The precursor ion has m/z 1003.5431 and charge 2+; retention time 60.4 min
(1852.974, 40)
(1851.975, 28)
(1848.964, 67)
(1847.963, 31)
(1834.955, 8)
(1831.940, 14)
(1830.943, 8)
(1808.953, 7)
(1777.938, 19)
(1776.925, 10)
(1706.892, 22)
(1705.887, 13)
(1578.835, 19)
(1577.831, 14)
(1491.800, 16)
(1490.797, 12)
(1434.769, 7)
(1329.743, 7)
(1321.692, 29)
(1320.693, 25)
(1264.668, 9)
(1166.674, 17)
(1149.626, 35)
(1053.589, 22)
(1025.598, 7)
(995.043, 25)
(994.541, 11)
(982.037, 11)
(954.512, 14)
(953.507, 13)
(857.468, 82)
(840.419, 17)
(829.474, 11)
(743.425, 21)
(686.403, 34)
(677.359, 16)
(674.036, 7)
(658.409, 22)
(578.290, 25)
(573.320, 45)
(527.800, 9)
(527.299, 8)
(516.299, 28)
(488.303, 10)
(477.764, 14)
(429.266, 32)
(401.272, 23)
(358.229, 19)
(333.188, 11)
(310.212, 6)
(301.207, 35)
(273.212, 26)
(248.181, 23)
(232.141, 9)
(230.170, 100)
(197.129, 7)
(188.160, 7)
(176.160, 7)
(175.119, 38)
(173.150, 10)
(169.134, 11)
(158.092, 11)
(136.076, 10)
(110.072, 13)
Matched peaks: 136.076 imm Y, 158.092 y1-NH3, 169.134 int PV-CO, 175.119 y1, 197.129 int PV, 230.170 intact tag, 232.141 y2, 273.212 a1, 301.207 b1, 310.212 int PVL, 333.188 y3, 358.229 b2, 401.272 a3, 429.266 b3, 488.303 a4, 516.299 b4, 573.320 b5, 578.290 y6, 658.409 a6, 677.359 y7, 686.403 b6, 743.425 b7, 829.474 a8, 840.419 y8, 857.468 b8, 953.507 y9, 954.512 b9, 994.541 p-H2O(2+), 995.043 p-NH3(2+), 1025.598 a10, 1053.589 b10, 1149.626 y11, 1166.674 b11, 1320.693 y13, 1321.692 y13 M+1, 1329.743 b12, 1490.797 y15, 1491.800 y15 M+1, 1577.831 y16, 1578.835 y16 M+1, 1705.887 y18, 1706.892 y18 M+1
ID: (+229.16)-AGASGIGNPVLYVGSTTGR
ID confidence: 0.99
Modified residues: a TMT 6/10/11-plex tag on the N-terminus
Molecular formula: C84[13C]4H145N24[15N]O28
Error: -3.9 ppm
Explained intensity: 73%
Bonds covered: 16 of 18
Source protein: Phosphoribosylformylglycinamidine synthase subunit PurL (purL, Q55041)
Position in protein: 198-216
Species: Synechococcus elongatus
Measured neutral mass: 2005.072 Da
Stretches of unproven order: G14-T16

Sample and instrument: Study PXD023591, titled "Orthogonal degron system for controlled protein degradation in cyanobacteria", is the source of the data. The sample was sourced from Synechococcus elongatus PCC 7942 = FACHB-805. Conditions of this sample: strain: PCC 7942; method: TMT labelling, nanoLC-MS/MS Q Exactive HF-X, HCD DDA; mixed conditions: uninduced, 2 h induced, 4 h induced degron system (3 replicates each). Protein cleavage by trypsin.